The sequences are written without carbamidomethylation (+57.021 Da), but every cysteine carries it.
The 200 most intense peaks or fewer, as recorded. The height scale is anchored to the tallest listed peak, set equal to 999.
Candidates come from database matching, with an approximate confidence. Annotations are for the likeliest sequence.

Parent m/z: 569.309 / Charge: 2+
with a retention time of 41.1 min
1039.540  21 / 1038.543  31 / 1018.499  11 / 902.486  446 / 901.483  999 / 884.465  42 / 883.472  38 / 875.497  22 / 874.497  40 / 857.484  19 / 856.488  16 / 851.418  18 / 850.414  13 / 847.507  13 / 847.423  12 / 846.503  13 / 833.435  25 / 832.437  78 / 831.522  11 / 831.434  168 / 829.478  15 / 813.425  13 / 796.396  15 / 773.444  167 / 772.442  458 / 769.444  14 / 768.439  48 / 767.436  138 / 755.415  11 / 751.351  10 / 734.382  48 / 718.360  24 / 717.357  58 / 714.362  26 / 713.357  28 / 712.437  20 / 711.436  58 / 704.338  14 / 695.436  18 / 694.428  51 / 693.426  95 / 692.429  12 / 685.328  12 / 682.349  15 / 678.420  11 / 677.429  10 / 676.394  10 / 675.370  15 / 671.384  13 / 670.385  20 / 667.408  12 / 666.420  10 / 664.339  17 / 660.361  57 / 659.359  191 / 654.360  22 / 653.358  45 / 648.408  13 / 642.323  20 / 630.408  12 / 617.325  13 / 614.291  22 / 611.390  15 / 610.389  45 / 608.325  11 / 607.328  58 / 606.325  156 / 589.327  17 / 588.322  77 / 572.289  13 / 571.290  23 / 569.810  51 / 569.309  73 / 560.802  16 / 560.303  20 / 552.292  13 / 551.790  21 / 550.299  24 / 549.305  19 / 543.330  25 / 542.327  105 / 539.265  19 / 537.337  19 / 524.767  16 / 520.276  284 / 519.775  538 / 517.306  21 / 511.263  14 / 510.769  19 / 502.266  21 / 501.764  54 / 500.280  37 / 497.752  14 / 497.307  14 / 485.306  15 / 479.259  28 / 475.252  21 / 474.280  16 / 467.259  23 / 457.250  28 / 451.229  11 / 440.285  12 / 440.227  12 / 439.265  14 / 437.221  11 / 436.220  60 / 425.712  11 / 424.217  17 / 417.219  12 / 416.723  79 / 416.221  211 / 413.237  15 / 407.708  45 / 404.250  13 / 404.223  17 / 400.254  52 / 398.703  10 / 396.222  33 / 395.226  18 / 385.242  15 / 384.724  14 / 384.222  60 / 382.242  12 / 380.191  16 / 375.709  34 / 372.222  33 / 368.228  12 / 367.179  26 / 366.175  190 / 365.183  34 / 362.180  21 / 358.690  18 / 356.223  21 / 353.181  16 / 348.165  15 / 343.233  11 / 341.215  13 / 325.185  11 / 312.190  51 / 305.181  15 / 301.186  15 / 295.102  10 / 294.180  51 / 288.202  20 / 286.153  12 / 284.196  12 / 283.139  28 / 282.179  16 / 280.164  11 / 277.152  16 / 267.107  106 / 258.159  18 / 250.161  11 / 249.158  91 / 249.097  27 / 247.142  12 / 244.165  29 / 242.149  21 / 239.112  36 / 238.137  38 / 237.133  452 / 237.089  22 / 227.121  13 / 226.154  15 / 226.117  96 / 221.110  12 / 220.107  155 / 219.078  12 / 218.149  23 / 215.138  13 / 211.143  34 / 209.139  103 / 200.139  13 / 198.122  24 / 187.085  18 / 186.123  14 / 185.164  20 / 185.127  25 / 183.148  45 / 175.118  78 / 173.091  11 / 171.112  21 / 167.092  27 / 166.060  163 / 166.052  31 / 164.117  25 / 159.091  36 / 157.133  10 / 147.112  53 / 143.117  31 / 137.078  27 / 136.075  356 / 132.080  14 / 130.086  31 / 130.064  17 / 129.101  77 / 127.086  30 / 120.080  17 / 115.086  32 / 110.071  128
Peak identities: 175.118 y1+, 288.202 y2+, 474.280 y3+, 588.322 y4+, 659.359 y5+, 772.442 y6+, 901.483 y7+, 1038.543 y8+, 519.775 y8++, 237.133 b2+, 366.175 b3+, 479.259 b4+, 550.299 b5+, 664.339 b6+, 850.414 b7+, 425.712 b7++, 457.250 y3-NH3+, 571.290 y4-NH3+, 286.153 y4-NH3++, 755.415 y6-NH3+, 883.472 y7-H2O+, 884.465 y7-NH3+, 510.769 y8-H2O++, 511.263 y8-NH3++, 348.165 b3-H2O+, 209.139 a2+, 560.303 prec-H2O++, 569.309 prec++, 157.133 internal LA-CO, 185.127 internal LA, 239.112 internal HE-CO, 249.097 internal HE-H2O, 267.107 internal HE, 362.180 internal HEL-H2O, 380.191 internal HEL, 451.229 internal HELA, 110.071 imm. H, 159.091 imm. W, 238.137 b2+ M+1, 367.179 b3+ M+1, 520.276 y8++ M+1, 560.802 prec-H2O++ M+1, 569.810 prec++ M+1, 572.289 y4-NH3+ M+1, 589.327 y4+ M+1, 660.361 y5+ M+1, 773.444 y6+ M+1, 902.486 y7+ M+1, 1039.540 y8+ M+1
Rank 1: VHELANWLR (secure, 99%)
Chemical formula: C52H80N16O13 | Monoisotopic mass: 1136.6091 Da | Intensity explained: 50% | Precursor neutral mass: 1136.603 Da | Order not fixed by the main ion series: none

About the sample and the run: Proteins were subjected to digestion with trypsin. The spectra come from Orbitrap Fusion Lumos, and fragmentation was by HCD.